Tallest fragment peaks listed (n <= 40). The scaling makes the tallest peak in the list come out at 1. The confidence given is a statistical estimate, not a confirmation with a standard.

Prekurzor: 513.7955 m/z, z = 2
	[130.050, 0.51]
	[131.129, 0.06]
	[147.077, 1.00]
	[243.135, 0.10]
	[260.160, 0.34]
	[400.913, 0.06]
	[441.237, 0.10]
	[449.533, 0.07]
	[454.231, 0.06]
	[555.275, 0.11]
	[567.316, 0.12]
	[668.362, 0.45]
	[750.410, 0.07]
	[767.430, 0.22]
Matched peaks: 130.050 y(1)-NH3, 147.077 y(1), 243.135 y(2)-NH3, 260.160 y(2), 441.237 b(4), 454.231 int. PLEN, 555.275 b(5), 567.316 int. PLENL, 668.362 b(6), 750.410 b(7)-NH3, 767.430 b(7)
Putative IDs:
* TPLENLVLQ - very strong
Modified residues: none | Mass error: +0.7 ppm | Matched intensity: 94% | Bond coverage: 5 of 8 | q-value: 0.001 | Specificity: one end was not made by the enzyme | Residues whose order the peaks leave open: T1-E4

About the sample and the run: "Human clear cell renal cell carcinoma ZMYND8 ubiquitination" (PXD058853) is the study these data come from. The origin of the sample is Homo sapiens. Sample details: strain: HEK293T; material: cell lysate immunoprecipitate; genotype: overexpression of tagged ZMYND8, ubiquitin and SPOP. The protease used was trypsin. These spectra were measured on LTQ Orbitrap Elite. Charge deconvolution was applied to those fragments whose charge was readable.